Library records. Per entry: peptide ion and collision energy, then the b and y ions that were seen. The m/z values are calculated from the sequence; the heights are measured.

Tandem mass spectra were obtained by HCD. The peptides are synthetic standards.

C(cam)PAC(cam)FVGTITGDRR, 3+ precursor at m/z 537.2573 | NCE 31
166.114,241 (y2 2+)
175.119,639 (y1)
258.091,167 (b2)
302.662,135 (y5 2+)
329.128,243 (b3)
331.220,298 (y2)
359.204,48 (y6 2+)
409.728,17 (y7 2+)
438.238,151 (y8 2+)
446.247,5 (y3)
487.773,210 (y9 2+)
503.268,79 (y4)
561.307,99 (y10 2+)
604.316,7 (y5)
641.322,999 (y11 2+)
676.841,603 (y12 2+)
725.367,186 (y13 2+)
735.295,9 (b6)
818.448,11 (y7)
974.538,88 (y9)

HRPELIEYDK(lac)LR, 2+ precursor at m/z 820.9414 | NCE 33
175.119,193 (y1)
288.203,20 (y2)
294.167,425 (b2)
438.240,17 (b7 2+)
488.319,335 (y3)
520.263,63 (b4)
577.285,31 (b9 2+)
603.346,18 (y4)
633.347,29 (b5)
674.361,19 (y10 2+)
677.344,67 (b10 2+)
733.886,20 (b11 2+)
746.431,27 (b6)
752.412,73 (y11 2+)
766.409,108 (y5)
875.473,90 (b7)
895.452,38 (y6)
1008.536,44 (y7)
1038.537,27 (b8)
1121.620,106 (y8)
1153.564,330 (b9)
1250.663,17 (y9)
1347.715,999 (y10)
1353.680,42 (b10)
1466.764,58 (b11)

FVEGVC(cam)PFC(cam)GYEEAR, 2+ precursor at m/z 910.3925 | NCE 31
175.119,100 (y1)
246.156,148 (y2)
247.144,381 (b2)
375.199,98 (y3)
376.187,61 (b3)
433.208,245 (b4)
442.682,2 (y7 2+)
516.216,16 (y8 2+)
532.277,70 (b5)
564.743,97 (y9 2+)
644.758,164 (y10 2+)
667.305,37 (y5)
692.307,22 (b6)
722.803,1 (y12 2+)
724.326,176 (y6)
789.360,5 (b7)
884.357,180 (y7)
936.428,2 (b8)
1031.425,108 (y8)
1096.459,3 (b9)
1128.478,999 (y9)
1153.480,1 (b10)
1288.509,695 (y10)
1387.577,51 (y11)
1444.598,177 (y12)
1445.586,99 (b12)
1573.641,103 (y13)
1574.629,81 (b13)
1672.709,2 (y14)

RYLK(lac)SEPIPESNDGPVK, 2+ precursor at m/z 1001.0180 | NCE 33
147.113,361 (y1)
343.234,191 (y3)
400.255,999 (y4)
515.282,158 (y5)
629.325,59 (y6)
633.372,82 (b4)
716.357,227 (y7)
845.400,160 (y8)
849.446,502 (b6)
942.453,532 (y9)
1059.583,944 (b8)
1152.589,171 (y11)
1285.679,161 (b10)
1372.711,71 (b11)
1601.781,466 (b13)
1658.802,134 (b14)